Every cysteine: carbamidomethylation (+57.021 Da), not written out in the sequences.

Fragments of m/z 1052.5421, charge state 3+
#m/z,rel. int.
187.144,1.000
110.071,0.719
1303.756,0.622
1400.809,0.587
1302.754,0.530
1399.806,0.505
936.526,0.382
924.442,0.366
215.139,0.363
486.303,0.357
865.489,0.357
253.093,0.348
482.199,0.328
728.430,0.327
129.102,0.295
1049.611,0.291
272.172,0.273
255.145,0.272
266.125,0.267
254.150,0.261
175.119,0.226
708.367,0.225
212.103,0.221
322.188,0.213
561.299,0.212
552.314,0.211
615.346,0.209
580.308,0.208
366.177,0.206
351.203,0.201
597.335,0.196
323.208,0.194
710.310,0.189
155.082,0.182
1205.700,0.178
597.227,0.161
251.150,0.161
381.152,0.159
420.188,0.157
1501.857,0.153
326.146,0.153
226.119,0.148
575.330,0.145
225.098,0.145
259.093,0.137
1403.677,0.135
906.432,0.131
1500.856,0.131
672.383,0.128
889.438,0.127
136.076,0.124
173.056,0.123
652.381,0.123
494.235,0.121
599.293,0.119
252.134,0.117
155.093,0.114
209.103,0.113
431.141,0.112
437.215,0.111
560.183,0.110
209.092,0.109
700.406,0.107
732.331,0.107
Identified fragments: y1 = 175.119, y2 = 272.172, y4 = 486.303, y5 = 615.346, y6 = 728.430, y7 = 865.489, y8 = 936.526, y9 = 1049.611, y11 = 1205.700, y12 = 1302.754, y13 = 1399.806, y13++ = 700.406, y14 = 1500.856, b2 = 215.139, b5 = 580.308, b6 = 708.367, b8 = 924.442, y2-NH3 = 255.145, y5-H2O = 597.335, b8-H2O = 906.432, a2 = 187.144, a5 = 552.314, int. PG = 155.082, int. AH = 209.103, int. PN = 212.103, int. DH-CO = 225.098, int. HL = 251.150, int. PPG = 252.134, int. DH = 253.093, int. PGV = 254.150, int. HQ = 266.125, int. LAH = 322.188, int. PNN = 326.146, int. PPGV = 351.203, int. LDH = 366.177, int. DHQ = 381.152, int. DHQT = 482.199, int. LDHQ = 494.235, int. PGVLAH = 575.330, int. PNNKYD = 732.331, H immonium = 110.071, Y immonium = 136.076, y12 isotope = 1303.756, y13 isotope = 1400.809, y14 isotope = 1501.857
Hits: {"TILDHQTDPNNKYDTPPGVLAHLETLPR": 0.99}
Modified residues: none
Chemical formula: C139H219N39O45
Intensity explained: 82%
Specificity: one end was not made by the enzyme
Residues the ladder does not order: T1-I2, L3-H5, T7-D8, P9-D14, G18-V19, T25-L26

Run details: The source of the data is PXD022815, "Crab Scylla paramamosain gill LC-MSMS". Species sampled: Scylla paramamosain. Digestion was done with trypsin. Mass spectrometer Orbitrap Fusion Lumos, fragmentation HCD.